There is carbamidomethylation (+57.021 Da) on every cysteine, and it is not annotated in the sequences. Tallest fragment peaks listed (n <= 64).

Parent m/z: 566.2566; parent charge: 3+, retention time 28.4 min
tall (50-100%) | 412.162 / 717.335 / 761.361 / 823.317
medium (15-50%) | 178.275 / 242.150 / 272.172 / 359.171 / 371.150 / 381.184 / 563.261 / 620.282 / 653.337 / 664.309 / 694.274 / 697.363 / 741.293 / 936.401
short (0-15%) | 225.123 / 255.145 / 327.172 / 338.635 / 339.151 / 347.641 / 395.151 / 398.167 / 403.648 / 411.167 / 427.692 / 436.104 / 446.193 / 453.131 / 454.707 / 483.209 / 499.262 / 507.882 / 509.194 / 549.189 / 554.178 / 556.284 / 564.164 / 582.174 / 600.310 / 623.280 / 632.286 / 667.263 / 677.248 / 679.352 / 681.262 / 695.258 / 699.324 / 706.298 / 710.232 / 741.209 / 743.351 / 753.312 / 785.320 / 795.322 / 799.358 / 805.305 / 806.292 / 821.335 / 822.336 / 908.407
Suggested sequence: IQENANEIPTGSM[Oxidation]PR and an aluminium ion in place of three protons (+23.958 Da), position not fixed by the fragments
How sure: highly likely, 90%
Runners-up: none
Neutral mass: 1695.748 Da
Peak annotations:
225.123: b(2)-NH3
242.150: b(2)
255.145: y(2)-NH3
272.172: y(2)
381.184: y(7)++
395.151: b(3)
453.131: internal-E[Cation:Al]NAN
499.262: y(5)-CH4SO
509.194: b(4)
563.261: y(5)
600.310: y(6)-CH4SO
664.309: y(6)
677.248: b(6)-NH3
694.274: b(6)
697.363: y(7)-CH4SO
743.351: y(7)-H2O
761.361: y(7)
795.322: a(7)
805.305: b(7)-H2O
806.292: b(7)-NH3
823.317: b(7)
908.407: a(8)
936.401: b(8)

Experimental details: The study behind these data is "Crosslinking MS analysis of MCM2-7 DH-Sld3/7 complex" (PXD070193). Sample source (organism): Saccharomyces cerevisiae. Experimental condition: run type: fraction series; material: purified MCM2-7 double hexamer-Sld3/Sld7 protein complex; treatment: BS3 crosslinking; dose: 5 mM BS3; extract: tryptic peptides, size exclusion enriched crosslinked peptides; fraction: SEC fraction 10. The peptides come from proteins digested with trypsin. Which instrument? Orbitrap Fusion Lumos.